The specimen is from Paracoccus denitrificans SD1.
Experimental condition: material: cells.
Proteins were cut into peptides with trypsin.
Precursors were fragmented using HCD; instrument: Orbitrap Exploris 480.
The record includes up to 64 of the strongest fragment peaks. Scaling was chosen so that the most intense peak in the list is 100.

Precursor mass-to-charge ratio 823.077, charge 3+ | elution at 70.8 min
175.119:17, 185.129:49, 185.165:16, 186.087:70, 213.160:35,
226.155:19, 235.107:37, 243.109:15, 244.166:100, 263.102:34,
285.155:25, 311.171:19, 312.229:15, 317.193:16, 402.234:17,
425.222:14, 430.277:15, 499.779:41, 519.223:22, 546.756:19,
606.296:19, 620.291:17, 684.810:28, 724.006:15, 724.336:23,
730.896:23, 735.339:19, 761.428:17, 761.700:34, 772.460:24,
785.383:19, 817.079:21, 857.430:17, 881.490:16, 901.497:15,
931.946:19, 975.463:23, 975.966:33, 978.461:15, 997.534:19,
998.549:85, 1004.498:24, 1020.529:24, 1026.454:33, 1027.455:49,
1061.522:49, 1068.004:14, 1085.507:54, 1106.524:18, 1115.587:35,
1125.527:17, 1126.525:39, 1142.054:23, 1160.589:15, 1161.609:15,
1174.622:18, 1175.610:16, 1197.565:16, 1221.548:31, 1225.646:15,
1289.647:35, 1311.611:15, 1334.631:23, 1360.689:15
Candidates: {"LALGYSHDVNFETPEGVTISAPK, carrying a sodium ion in place of a proton (+21.982 Da) at an undetermined site": "good, 90%"}
Measured neutral mass: 2466.209 Da
Labelled peaks:
  244.166 y2
  402.234 y4
  772.460 y8
  901.497 y9
  998.549 y10
  499.779 y10++
  931.946 y17++
  975.463 y18++
  1085.507 y20++
  724.006 y20+++
  1142.054 y21++
  761.700 y21+++
  785.383 y22+++
  185.129 b2
  978.461 b9
  546.756 b10++
  620.291 b11++
  684.810 b12++
  735.339 b13++
  226.155 y2-H2O
  1068.004 b20-H2O++
  724.336 y20+++ isotope
  975.966 y18++ isotope